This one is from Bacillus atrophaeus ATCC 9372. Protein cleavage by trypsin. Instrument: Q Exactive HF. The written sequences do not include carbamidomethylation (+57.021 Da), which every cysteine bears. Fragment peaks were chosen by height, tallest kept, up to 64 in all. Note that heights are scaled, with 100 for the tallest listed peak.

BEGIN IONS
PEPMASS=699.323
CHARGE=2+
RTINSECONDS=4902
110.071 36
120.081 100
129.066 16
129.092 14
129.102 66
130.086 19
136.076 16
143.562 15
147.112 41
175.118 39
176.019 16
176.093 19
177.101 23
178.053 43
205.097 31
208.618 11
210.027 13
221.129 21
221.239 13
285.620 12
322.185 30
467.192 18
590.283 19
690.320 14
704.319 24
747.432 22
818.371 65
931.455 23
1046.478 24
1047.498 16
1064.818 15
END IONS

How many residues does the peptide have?
12 residues in total.

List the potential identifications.
#1 FGFDLNNGQTER - very high

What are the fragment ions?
{"immonium F": 120.081, "y1": 175.118, "a2": 177.101, "b2": 205.097, "b4": 467.192, "y5": 590.283, "prec-H2O^2": 690.320, "y6": 704.319, "y7": 818.371, "y8": 931.455, "y9": 1046.478}